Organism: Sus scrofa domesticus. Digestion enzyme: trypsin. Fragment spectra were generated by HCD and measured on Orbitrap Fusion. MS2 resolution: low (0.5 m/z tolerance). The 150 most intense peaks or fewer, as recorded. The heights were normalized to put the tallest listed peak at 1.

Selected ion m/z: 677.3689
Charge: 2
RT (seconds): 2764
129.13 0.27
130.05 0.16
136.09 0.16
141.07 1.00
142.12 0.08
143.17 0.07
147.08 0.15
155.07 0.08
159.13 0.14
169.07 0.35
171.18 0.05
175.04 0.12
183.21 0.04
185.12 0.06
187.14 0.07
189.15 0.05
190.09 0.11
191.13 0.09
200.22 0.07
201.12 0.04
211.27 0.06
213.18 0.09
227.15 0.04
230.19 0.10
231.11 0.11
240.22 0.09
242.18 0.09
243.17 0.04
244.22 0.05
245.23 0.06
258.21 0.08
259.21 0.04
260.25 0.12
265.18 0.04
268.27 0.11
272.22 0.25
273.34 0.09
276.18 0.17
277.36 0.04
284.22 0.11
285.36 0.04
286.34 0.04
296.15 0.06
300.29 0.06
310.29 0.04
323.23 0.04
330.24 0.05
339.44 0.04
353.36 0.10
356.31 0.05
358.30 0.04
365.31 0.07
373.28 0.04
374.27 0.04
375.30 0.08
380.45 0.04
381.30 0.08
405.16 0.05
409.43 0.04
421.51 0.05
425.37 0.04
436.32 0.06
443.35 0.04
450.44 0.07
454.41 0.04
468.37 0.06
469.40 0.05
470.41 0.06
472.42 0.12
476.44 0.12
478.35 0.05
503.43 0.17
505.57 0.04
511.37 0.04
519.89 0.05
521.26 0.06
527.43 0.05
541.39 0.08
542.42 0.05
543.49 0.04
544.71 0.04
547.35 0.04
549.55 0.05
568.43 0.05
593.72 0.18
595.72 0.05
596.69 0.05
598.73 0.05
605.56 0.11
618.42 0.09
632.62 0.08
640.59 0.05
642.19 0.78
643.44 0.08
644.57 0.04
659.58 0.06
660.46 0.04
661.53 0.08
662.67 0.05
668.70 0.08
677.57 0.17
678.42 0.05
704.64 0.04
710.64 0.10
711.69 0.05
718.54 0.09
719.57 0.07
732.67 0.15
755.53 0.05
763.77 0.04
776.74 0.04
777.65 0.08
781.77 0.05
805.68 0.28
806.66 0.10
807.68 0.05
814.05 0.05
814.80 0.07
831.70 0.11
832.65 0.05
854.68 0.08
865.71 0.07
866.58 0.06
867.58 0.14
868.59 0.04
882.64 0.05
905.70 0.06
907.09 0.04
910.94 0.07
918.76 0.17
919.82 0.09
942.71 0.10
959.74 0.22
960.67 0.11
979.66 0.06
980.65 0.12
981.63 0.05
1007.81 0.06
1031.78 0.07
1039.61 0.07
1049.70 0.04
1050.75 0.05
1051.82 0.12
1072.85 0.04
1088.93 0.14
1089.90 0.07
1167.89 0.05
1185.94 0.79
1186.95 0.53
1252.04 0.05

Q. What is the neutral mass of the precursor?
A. A neutral mass of 1352.723 Da follows from (m/z − 1.00728) × 2.

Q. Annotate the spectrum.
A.
* 147.08 = y1
* 276.18 = y2
* 476.44 = y4
* 605.56 = y5
* 718.54 = y6
* 805.68 = y7
* 918.76 = y8
* 1031.78 = y9
* 1088.93 = y10
* 1185.94 = y11
* 593.72 = y11²⁺
* 642.19 = y12²⁺
* 169.07 = b2
* 436.32 = b5
* 549.55 = b6
* 1167.89 = y11-H2O
* 141.07 = a2
* 806.66 = y7+i
* 919.82 = y8+i
* 1089.90 = y10+i
* 1186.95 = y11+i

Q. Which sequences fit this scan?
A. APPGLLSLEAEEK 0.99

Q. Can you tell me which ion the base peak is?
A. The m/z 141.07 peak is a2, meaning the first 2 residues (AP), charge 1+, minus CO.